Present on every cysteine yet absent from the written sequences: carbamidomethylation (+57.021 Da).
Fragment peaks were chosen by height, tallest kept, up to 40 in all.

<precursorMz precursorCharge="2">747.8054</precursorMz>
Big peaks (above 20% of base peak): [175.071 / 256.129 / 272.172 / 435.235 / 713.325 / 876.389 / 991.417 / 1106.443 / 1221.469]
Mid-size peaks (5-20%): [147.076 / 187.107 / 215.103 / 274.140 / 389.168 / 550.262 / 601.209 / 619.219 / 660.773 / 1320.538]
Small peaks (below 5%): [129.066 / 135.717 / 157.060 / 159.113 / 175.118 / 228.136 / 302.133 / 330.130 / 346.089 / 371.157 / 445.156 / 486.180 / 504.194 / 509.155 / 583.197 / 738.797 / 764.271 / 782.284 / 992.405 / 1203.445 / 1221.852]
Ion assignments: {"175.118": "y1 +R", "272.172": "y2 +P", "435.235": "y3 +Y", "550.262": "y4 +D", "713.325": "y5 +Y", "876.389": "y6 +Y", "991.417": "y7 +D", "1106.443": "y8 +D", "1221.469": "y9 +D", "1320.538": "y10 +V", "660.773": "y10(2+)", "175.071": "b2 +SS", "274.140": "b3 +V", "389.168": "b4 +D", "504.194": "b5 +D", "619.219": "b6 +D", "782.284": "b7 +Y", "157.060": "b2-H2O", "256.129": "b3-H2O", "371.157": "b4-H2O", "486.180": "b5-H2O", "601.209": "b6-H2O", "764.271": "b7-H2O", "147.076": "a2", "738.797": "precursor-H2O(2+)", "159.113": "internal-SV-CO", "187.107": "internal-SV", "215.103": "internal-VD", "302.133": "internal-SVD", "330.130": "internal-VDD", "346.089": "internal-DDD", "445.156": "internal-VDDD", "509.155": "internal-DDDY"}
Peptide call: SSVDDDYYDYPR
Confidence in the match: secure, 99%
Not ruled out: none
Modified residues: none; Mass error: +1.1 ppm; Explained intensity: 96%; Bond coverage: 10 of 11; Protein match: Pre-mRNA-splicing factor cwf21 (cwf21, O14161); Species: Schizosaccharomyces pombe; Order not shown by the fragments: none

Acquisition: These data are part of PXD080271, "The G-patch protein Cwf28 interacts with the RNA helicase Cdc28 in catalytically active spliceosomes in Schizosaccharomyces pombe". Organism: Schizosaccharomyces pombe. Conditions of this sample: strain: h- cwf28-TAP::KanMX4; genotype: Cwf28 C-terminally TAP-tagged; material: tandem affinity purification eluate from cells; treatment: bait: Cwf28-TAP; medium: YE + 5S, 32 °C; extract: tandem affinity purification, tryptic digest. Digestion of the proteins employed trypsin. Instrument = LTQ Orbitrap Elite; fragmentation = HCD.